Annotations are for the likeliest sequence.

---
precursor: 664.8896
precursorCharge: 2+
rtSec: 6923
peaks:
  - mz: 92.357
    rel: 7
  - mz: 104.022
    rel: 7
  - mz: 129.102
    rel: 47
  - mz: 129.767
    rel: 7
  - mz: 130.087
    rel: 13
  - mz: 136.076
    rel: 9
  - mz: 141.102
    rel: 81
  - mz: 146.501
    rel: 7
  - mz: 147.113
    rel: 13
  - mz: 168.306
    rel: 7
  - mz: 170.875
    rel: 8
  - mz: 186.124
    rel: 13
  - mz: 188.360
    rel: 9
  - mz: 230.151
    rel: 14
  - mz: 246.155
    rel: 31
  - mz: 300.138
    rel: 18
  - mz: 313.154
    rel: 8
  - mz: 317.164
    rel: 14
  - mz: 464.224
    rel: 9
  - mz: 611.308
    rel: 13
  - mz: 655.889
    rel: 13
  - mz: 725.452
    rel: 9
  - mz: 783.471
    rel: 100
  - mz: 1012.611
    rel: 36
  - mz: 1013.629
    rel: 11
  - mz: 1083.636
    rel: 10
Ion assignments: 246.155 [y2]; 783.471 [y7]; 1012.611 [y9]; 317.164 [b2]; 1083.636 [b9]; 300.138 [b2-17]; 655.889 [precursor-18^2]; 230.151 [TK internal]
Leading candidate: KM(cam)TKPVVIEAR - 0.25; or K(cam)MTKPVVIEAR - 0.10; or (cam)-KMTKPVVIEAR - 0.05; or anything else - 0.60
The peaks do not settle the modification site.
Observed mass: 1327.765 Da

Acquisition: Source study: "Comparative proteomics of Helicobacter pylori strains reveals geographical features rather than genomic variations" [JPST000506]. Sample conditions: organism: Helicobacter pylori. enzyme=trypsin.